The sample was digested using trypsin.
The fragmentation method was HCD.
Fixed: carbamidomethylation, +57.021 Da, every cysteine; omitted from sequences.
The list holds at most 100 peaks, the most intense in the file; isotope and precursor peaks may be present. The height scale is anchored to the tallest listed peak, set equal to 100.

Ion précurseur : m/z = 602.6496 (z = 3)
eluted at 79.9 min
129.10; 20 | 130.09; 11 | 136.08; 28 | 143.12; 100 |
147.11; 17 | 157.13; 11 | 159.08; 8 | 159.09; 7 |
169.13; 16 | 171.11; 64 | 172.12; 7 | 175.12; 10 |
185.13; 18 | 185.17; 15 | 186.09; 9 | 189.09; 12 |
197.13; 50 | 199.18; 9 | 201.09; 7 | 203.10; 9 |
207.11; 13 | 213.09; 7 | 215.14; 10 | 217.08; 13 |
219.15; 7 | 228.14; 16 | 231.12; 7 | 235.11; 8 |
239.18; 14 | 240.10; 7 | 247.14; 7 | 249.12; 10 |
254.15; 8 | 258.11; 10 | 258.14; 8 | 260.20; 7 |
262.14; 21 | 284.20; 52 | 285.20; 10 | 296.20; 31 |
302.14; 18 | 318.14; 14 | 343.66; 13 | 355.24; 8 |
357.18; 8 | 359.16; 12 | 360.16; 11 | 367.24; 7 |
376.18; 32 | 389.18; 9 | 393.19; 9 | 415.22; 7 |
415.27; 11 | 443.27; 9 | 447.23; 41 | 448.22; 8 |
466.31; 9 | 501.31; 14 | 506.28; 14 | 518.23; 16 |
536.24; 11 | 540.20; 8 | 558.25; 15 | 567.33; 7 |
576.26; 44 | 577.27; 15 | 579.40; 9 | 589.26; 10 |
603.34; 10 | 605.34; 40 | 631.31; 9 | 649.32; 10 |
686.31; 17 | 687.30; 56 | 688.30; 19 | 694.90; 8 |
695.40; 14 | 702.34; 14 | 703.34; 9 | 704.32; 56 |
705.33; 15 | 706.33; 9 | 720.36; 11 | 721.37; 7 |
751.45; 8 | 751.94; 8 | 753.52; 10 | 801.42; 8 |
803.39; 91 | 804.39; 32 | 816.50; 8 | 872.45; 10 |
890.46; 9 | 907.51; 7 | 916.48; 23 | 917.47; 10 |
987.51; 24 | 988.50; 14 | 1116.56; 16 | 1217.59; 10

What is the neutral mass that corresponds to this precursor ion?
1804.927 Da, the result of (m/z minus 1.00728) times 3.

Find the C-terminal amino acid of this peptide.
Lysine, written K.

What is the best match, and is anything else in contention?
GILASFTEAIVQEANDK - secure

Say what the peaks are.
143.12 -> a2, 803.39 -> y7, 171.11 -> b2, 704.32 -> y6, 687.30 -> y6-NH3, 284.20 -> b3, 576.26 -> y5, 447.23 -> y4, 804.39 -> y7 iso1, 376.18 -> y3, 987.51 -> y9, 916.48 -> y8, 262.14 -> y2, 129.10 -> y1-H2O, 688.30 -> y6-NH3 iso1, 302.14 -> int(TEA), 185.13 -> int(LA), 147.11 -> y1, 686.31 -> y6-H2O, 1116.56 -> y10, 228.14 -> int(VQ), 577.27 -> y5 iso1, 558.25 -> y5-H2O, 988.50 -> y9 iso1, 343.66 -> y6-H2O^2+, 207.11 -> int(SF-CO), 359.16 -> y3-NH3, 130.09 -> y1-NH3, 157.13 -> int(LA-CO), 1217.59 -> y11, 249.12 -> int(FT), 872.45 -> b9-H2O, 285.20 -> b3 iso1, 258.11 -> int(QE), 393.19 -> y7-H2O^2+, 890.46 -> b9, 186.09 -> int(AN), 235.11 -> int(SF), 801.42 -> b8-H2O, 355.24 -> b4, 159.08 -> int(AS), 357.18 -> int(VQE), 172.12 -> b2 iso1, 201.09 -> int(EA), 415.22 -> int(TEAI), 240.10 -> int(QE-H2O)

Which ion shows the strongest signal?
At m/z 143.12: a2, corresponding to the first 2 residues (GI), charge 1+, minus CO.

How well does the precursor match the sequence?
The mass error is +3.5 ppm, as the calculated m/z is 602.6475.

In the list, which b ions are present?
b2, b3, b4 and b9.